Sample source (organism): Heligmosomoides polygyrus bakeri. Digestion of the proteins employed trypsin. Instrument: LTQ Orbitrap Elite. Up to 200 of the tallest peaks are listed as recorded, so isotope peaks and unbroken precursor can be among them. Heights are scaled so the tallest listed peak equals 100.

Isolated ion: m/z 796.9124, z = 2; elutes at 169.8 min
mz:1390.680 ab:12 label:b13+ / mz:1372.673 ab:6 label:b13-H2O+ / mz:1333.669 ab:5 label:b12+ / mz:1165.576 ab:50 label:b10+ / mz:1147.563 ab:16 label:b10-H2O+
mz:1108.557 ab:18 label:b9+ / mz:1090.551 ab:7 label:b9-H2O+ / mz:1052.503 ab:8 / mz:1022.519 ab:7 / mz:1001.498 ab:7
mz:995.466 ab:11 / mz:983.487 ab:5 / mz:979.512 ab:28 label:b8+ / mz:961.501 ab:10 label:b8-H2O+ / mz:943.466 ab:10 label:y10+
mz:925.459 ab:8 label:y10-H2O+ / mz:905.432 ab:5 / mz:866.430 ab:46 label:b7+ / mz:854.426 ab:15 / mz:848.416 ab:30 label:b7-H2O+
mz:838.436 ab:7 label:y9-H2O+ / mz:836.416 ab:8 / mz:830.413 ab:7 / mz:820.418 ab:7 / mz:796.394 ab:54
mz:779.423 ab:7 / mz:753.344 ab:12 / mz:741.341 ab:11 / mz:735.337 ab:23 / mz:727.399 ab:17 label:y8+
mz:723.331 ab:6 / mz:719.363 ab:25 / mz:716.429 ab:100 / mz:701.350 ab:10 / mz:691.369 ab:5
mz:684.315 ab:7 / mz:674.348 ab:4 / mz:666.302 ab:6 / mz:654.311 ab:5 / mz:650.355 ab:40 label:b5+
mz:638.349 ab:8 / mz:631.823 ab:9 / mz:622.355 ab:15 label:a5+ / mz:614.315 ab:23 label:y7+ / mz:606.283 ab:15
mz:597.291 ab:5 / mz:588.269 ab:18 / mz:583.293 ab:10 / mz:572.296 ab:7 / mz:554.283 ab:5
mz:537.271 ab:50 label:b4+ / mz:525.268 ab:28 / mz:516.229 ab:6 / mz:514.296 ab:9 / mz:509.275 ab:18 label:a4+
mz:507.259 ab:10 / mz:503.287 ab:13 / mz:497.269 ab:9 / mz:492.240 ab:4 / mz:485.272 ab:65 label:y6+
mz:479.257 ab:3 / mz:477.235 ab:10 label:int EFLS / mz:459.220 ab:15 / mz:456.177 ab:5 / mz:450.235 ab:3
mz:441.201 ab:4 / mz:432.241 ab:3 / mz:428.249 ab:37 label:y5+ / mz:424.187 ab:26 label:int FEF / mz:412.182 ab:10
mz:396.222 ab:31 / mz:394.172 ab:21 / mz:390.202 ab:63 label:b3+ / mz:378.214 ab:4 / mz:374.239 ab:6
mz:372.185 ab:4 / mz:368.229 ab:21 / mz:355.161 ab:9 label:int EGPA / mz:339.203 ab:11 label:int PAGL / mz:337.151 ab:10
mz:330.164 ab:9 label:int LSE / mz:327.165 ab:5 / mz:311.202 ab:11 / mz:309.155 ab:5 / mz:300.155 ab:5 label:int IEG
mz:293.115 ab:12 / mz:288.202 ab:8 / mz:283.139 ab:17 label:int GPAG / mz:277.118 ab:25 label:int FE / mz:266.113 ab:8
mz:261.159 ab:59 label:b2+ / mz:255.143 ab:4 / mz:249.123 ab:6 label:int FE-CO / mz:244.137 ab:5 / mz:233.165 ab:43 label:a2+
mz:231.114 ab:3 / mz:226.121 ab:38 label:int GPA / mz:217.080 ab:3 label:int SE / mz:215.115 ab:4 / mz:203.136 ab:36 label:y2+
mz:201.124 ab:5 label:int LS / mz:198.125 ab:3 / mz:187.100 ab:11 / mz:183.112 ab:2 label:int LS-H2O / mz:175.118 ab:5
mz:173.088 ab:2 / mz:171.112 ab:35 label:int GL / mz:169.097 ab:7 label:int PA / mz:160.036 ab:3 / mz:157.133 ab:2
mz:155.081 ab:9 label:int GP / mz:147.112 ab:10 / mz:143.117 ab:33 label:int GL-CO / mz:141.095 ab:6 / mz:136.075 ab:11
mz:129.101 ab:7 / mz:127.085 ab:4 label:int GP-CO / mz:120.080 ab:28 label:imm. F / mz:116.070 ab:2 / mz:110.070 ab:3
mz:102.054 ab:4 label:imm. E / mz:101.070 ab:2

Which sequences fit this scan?
1. IFEFLSEIEGPAGLA (99%)

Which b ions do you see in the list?
b2, b3, b4, b5, b7, b8, b9, b10, b12 and b13.

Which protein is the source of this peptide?
F-BAR domain-containing protein (HPBE_LOCUS9834, A0A3P7ZEG5), residues 312 to 326.

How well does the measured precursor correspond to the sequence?
That is an error of -2.0 ppm, since the calculated m/z is 796.9140.